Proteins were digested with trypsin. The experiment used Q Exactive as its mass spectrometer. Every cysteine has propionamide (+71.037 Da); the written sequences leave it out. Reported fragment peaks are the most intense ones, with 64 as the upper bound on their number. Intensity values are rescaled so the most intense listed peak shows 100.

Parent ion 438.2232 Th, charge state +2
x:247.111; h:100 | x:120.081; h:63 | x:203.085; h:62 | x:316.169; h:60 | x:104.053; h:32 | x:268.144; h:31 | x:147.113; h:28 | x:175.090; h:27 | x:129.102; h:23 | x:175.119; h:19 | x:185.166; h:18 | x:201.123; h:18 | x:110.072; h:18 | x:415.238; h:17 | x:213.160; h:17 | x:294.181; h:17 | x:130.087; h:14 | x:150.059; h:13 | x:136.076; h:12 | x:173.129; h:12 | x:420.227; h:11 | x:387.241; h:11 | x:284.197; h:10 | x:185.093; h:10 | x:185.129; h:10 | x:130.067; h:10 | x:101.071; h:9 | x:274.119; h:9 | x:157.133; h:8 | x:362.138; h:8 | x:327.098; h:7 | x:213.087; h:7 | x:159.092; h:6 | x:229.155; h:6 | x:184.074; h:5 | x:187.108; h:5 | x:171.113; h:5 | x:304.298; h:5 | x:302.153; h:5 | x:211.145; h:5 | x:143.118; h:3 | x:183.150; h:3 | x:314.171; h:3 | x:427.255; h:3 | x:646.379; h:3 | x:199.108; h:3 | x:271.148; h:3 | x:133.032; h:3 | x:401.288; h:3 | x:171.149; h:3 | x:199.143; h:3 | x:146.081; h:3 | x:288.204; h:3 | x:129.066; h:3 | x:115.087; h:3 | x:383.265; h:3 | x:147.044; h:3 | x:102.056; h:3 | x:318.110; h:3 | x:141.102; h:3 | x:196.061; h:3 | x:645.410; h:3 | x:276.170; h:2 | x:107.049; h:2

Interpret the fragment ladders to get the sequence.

Precursor m/z = 438.2232, charge = 2+, neutral mass = 874.432 Da.

y ladder, read from the C-terminal end, beginning with water plus a proton (19.018):
y1 150.059: +131.041 = M
y2 247.111: +97.052 = P
y3 362.138: +115.027 = D
Delta (MH+ - last y): 513.30 = a gap of unknown composition

b ladder as read from the N-terminus, with a proton (1.007) as the base:
b2 203.085: +202.078 = possibly A + M, or D + S, or T + T (order not shown)
b3 316.169: +113.084 = L/I
b4 415.238: +99.069 = V

Joining the ladders at b 415.238 and y 362.138: 99.07 = V

Sequence with mass gaps: [gap 202.078]LVVDPM. Each L may be isoleucine.

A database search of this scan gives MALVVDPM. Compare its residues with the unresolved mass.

202.078: MA, 202.078 by calculation
The peptide's calculated mass is 874.429 Da.

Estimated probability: 0.98
Peaks accounted for: 104.053 [M immonium], 150.059 [y1+], 175.090 [a2+], 203.085 [b2+], 247.111 [y2+], 284.197 [int ALV], 314.171 [int VVD], 316.169 [b3+], 362.138 [y3+], 383.265 [int ALVV], 387.241 [a4+], 415.238 [b4+], 427.255 [int LVVD]